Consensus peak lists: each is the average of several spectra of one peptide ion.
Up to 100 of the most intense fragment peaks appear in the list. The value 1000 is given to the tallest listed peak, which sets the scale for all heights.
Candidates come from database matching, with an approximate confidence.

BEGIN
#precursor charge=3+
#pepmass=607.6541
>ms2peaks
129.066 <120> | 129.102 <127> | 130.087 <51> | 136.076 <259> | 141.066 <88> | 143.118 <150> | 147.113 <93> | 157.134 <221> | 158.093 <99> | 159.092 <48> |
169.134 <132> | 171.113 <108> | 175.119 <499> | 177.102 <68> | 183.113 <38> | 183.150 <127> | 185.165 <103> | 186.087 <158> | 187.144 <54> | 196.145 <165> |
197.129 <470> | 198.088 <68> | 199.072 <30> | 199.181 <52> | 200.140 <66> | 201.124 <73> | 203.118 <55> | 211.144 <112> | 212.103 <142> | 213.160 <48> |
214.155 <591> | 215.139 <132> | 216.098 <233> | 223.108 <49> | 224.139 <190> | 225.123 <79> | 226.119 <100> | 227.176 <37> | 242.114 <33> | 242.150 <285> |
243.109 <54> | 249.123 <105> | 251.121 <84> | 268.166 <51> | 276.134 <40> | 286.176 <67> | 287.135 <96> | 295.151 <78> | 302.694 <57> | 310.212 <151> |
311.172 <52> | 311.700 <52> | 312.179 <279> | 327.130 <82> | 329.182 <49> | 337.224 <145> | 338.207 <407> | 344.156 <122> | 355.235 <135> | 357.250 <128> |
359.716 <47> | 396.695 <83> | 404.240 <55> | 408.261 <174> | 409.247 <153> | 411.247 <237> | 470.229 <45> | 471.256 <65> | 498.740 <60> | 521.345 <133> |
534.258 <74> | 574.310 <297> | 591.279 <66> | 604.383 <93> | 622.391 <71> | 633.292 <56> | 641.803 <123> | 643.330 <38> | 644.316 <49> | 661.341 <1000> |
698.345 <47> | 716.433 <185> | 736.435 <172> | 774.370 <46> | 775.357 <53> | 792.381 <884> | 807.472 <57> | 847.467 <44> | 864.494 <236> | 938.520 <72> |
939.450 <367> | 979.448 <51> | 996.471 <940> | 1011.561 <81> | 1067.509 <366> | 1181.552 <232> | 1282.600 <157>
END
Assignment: QLIALTNAGFMSYVHR (0.99)
Mods: none; Formula: C82H129N23O22S; Monoisotopic mass: 1819.9403 Da; Explained intensity: 77%; Residues the ladder does not order: Q1-L2
Assignments:
175.119,y1 +R
312.179,y2 +H
411.247,y3 +V
574.310,y4 +Y
661.341,y5 +S
792.381,y6 +M
396.695,y6 2+
939.450,y7 +F
470.229,y7 2+
996.471,y8 +G
498.740,y8 2+
1067.509,y9 +A
534.258,y9 2+
1181.552,y10 +N
591.279,y10 2+
1282.600,y11 +T
641.803,y11 2+
698.345,y12 2+ +L
242.150,b2 +QL
355.235,b3 +I
158.093,y1-NH3
295.151,y2-NH3
643.330,y5-H2O
644.316,y5-NH3
774.370,y6-H2O
775.357,y6-NH3
979.448,y8-NH3
633.292,y11-NH3 2+
224.139,b2-H2O
225.123,b2-NH3
337.224,b3-H2O
338.207,b3-NH3
408.261,b4-H2O
409.247,b4-NH3
521.345,b5-H2O
622.391,b6-H2O
736.435,b7-H2O
807.472,b8-H2O
864.494,b9-H2O
1011.561,b10-H2O
214.155,a2
129.066,int(AG)
186.087,int(NA)
187.144,int(LT-CO)
197.129,int(LT-H2O)
198.088,int(TN-H2O)
199.181,int(LI-CO)
215.139,int(LT)
216.098,int(TN)
227.176,int(LI)
243.109,int(NAG)
268.166,int(ALT-H2O)
276.134,int(AGF)
286.176,int(ALT)
287.135,int(TNA)
311.172,int(LTN-H2O)
329.182,int(LTN)
344.156,int(TNAG)
136.076,imm Y

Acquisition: Sample source (organism): Escherichia coli. The fragmentation method was HCD.